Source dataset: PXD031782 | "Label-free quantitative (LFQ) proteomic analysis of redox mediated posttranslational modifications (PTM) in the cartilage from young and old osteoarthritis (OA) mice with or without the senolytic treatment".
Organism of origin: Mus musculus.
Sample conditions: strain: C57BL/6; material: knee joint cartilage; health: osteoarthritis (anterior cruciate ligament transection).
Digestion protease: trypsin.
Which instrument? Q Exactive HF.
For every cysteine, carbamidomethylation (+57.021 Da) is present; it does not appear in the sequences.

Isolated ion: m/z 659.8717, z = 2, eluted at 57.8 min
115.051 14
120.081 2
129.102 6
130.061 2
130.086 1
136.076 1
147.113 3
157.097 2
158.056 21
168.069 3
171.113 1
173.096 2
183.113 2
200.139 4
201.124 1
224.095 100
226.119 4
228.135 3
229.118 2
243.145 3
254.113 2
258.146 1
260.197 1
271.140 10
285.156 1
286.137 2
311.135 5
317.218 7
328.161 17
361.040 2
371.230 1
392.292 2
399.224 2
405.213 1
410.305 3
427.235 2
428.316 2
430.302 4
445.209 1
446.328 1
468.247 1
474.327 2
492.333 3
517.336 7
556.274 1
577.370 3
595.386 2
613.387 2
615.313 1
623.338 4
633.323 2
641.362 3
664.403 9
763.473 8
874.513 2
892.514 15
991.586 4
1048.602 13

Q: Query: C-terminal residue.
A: K = lysine.

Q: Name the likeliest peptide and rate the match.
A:
  (carb)-NIGVEVFSLGIK, probability 0.85

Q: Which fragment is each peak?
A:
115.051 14 unassigned
120.081 2 immonium F
129.102 6 y1-H2O+
130.061 2 a1+
130.086 1 y1-NH3+
136.076 1 unassigned
147.113 3 y1+
157.097 2 internal-GV
158.056 21 b1+
168.069 3 unassigned
171.113 1 internal-IG
173.096 2 unassigned
183.113 2 internal-SL-H2O
200.139 4 unassigned
201.124 1 internal-SL
224.095 100 unassigned
226.119 4 unassigned
228.135 3 unassigned
229.118 2 internal-VE
243.145 3 a2+
254.113 2 b2-NH3+
258.146 1 internal-SLG
260.197 1 y2+
271.140 10 b2+
285.156 1 unassigned
286.137 2 internal-GVE
311.135 5 b3-NH3+
317.218 7 y3+
328.161 17 b3+
361.040 2 unassigned
371.230 1 internal-SLGI
392.292 2 unassigned
399.224 2 internal-IGVE
405.213 1 internal-FSLG
410.305 3 unassigned
427.235 2 unassigned
428.316 2 unassigned
430.302 4 y4+
445.209 1 unassigned
446.328 1 unassigned
468.247 1 unassigned
474.327 2 unassigned
492.333 3 unassigned
517.336 7 y5+
556.274 1 b5+
577.370 3 unassigned
595.386 2 unassigned
613.387 2 unassigned
615.313 1 unassigned
623.338 4 unassigned
633.323 2 unassigned
641.362 3 unassigned
664.403 9 y6+
763.473 8 y7+
874.513 2 unassigned
892.514 15 y8+
991.586 4 y9+
1048.602 13 y10+

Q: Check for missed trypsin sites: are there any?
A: There are none.

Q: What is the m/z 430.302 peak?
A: For m/z 430.302, the assignment is y4+: the last 4 residues (LGIK), charge 1+.